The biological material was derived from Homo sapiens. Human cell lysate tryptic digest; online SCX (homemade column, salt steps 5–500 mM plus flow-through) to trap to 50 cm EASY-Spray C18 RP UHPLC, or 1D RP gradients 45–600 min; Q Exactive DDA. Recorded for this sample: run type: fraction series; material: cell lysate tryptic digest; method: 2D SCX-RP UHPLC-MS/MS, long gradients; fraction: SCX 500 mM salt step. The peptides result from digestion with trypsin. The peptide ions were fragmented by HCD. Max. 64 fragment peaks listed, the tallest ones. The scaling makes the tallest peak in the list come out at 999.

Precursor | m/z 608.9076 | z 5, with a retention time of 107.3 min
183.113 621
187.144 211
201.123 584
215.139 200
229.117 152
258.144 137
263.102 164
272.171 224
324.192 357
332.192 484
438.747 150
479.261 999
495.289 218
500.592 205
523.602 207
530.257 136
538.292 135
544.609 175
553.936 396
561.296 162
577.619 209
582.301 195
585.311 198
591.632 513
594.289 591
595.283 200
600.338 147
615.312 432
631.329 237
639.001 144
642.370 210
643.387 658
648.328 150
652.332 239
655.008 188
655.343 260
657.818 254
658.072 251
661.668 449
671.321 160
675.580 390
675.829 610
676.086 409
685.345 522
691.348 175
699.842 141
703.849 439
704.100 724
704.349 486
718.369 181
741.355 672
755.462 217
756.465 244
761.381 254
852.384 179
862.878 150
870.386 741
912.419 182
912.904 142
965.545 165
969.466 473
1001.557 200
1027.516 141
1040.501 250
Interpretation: EVLAGRPLFPHVLC[Carbamidomethyl]HNC[Carbamidomethyl]AVEFN[Deamidated]FGQK (0.90)
PTMs: carbamidomethylation on C14, carbamidomethylation on C17 and deamidation on N22
Chemical formula: C137H206N38O37S2
Monoisotopic mass: 3039.4848 Da
Intensity explained: 29%
Backbone bonds with an ion: 9 of 25
Protein: Heterogeneous nuclear ribonucleoprotein U (HNRNPU, Q00839)
Residues: 437-462
Species: Homo sapiens
Neutral mass: 3039.502 Da
Stretches of unproven order: E1-V2, L3-H11, L13-C17, V19-E20, G24-K26
Ions assigned:
183.113 621 unknown
187.144 211 unknown
201.123 584 a2
215.139 200 unknown
229.117 152 b2
258.144 137 y2-NH3
263.102 164 unknown
272.171 224 unknown
324.192 357 b3-H2O
332.192 484 y3
438.747 150 unknown
479.261 999 y4
495.289 218 unknown
500.592 205 unknown
523.602 207 unknown
530.257 136 unknown
538.292 135 unknown
544.609 175 unknown
553.936 396 unknown
561.296 162 unknown
577.619 209 unknown
582.301 195 unknown
585.311 198 unknown
591.632 513 unknown
594.289 591 y5
595.283 200 unknown
600.338 147 b11-H2O 2+
615.312 432 unknown
631.329 237 unknown
639.001 144 unknown
642.370 210 unknown
643.387 658 unknown
648.328 150 unknown
652.332 239 unknown
655.008 188 unknown
655.343 260 unknown
657.818 254 unknown
658.072 251 unknown
661.668 449 unknown
671.321 160 unknown
675.580 390 unknown
675.829 610 unknown
676.086 409 unknown
685.345 522 unknown
691.348 175 b18 3+
699.842 141 unknown
703.849 439 unknown
704.100 724 unknown
704.349 486 unknown
718.369 181 unknown
741.355 672 y6
755.462 217 unknown
756.465 244 unknown
761.381 254 unknown
852.384 179 y7-H2O
862.878 150 y14 2+
870.386 741 unknown
912.419 182 y15 2+
912.904 142 unknown
965.545 165 unknown
969.466 473 y8
1001.557 200 unknown
1027.516 141 b18-H2O 2+
1040.501 250 y9